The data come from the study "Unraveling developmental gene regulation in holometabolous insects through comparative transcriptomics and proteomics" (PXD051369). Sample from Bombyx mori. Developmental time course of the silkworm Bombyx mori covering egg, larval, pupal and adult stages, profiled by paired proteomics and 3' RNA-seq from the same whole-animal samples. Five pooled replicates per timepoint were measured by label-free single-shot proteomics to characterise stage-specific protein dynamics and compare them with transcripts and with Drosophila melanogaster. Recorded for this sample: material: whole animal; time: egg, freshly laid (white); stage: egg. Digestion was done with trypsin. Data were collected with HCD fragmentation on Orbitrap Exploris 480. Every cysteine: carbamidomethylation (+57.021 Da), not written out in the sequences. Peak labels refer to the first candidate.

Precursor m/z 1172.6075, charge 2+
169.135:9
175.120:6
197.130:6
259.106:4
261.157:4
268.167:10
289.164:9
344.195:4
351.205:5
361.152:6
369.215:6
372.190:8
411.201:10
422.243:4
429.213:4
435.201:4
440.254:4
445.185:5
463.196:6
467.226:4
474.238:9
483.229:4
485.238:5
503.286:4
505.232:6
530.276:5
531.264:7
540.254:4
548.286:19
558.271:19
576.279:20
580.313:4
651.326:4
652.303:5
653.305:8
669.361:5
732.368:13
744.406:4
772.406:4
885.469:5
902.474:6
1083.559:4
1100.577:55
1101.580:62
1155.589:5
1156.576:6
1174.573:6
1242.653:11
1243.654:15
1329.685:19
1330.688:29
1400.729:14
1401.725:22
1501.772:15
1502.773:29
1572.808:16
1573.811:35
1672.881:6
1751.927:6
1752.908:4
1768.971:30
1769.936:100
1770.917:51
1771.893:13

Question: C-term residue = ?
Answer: Arginine, R.

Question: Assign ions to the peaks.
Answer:
| m/z | ion |
|---|---|
| 175.12 | y(1) |
| 289.16 | y(2) |
| 732.37 | y(7) |
| 902.47 | y(9) |
| 1100.58 | y(11) |
| 1242.65 | y(13) |
| 1329.69 | y(14) |
| 1400.73 | y(15) |
| 1501.77 | y(16) |
| 1572.81 | y(17) |
| 463.20 | b(6) |
| 576.28 | b(7) |
| 772.41 | b(9) |
| 1083.56 | y(11)-17 |
| 445.19 | b(6)-18 |
| 558.27 | b(7)-18 |
| 1155.59 | b(14)-18 |
| 435.20 | a(6) |
| 548.29 | a(7) |
| 744.41 | a(9) |
| 259.11 | int SGGG |
| 268.17 | int GLP |
| 369.22 | int PVAT |
| 440.25 | int PVATA |
| 1101.58 | y(11) 13C |
| 1243.65 | y(13) 13C |
| 1330.69 | y(14) 13C |
| 1401.73 | y(15) 13C |

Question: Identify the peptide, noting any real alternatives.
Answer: GFSGGGLPVATASAAPTGLGVASENR - firm, 99%

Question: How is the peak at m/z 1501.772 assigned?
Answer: m/z 1501.772 is labelled y(16), which refers to the last 16 residues (TASAAPTGLGVASENR), charge 1+.